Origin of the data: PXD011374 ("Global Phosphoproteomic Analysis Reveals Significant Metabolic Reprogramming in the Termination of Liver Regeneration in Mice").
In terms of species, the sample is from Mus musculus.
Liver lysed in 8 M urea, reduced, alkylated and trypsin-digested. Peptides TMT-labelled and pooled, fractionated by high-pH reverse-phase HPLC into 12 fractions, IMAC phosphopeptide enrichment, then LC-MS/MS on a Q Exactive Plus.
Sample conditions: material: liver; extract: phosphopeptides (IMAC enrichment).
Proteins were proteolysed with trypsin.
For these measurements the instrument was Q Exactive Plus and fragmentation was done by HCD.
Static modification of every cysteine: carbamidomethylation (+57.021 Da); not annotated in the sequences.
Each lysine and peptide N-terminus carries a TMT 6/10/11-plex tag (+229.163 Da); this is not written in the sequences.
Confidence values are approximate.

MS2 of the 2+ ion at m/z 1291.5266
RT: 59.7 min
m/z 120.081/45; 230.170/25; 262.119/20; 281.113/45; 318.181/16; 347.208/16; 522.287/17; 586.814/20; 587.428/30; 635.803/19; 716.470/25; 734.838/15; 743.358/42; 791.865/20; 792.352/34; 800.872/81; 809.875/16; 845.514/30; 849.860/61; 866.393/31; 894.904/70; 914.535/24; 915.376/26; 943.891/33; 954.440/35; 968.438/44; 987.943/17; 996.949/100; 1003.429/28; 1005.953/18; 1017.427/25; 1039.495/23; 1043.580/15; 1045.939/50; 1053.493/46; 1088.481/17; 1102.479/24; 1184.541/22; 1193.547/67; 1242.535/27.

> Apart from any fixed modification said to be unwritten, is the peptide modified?
Yes. Mods: phosphorylation on S4 and phosphorylation on S7.

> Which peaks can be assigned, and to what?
{"281.113": "y2", "587.428": "b1", "716.470": "b2", "845.514": "b3", "914.535": "b4-H3PO4", "1043.580": "b5-H3PO4", "734.838": "b8-H3PO4 2+", "792.352": "b9-H3PO4 2+", "849.860": "b10-H3PO4 2+", "915.376": "b11-H3PO4 2+", "943.891": "b12-H3PO4 2+", "1017.427": "b13-H3PO4 2+", "1045.939": "b14-H3PO4 2+", "1102.479": "b15-H3PO4 2+", "1242.535": "precursor-H3PO4 2+", "262.119": "internal GFG", "318.181": "internal FGL", "120.081": "Imm-F", "230.170": "whole tag"}

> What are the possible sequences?
KEES[Phospho]EES[Phospho]EDDMGFGLFD
Estimated confidence: 0.99
Alternative assignments: nothing close

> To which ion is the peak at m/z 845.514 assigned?
The ion b3 accounts for m/z 845.514: the first 3 residues (KEE), charge 1+.

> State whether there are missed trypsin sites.
Cleavage was missed after K1, for a total of 1.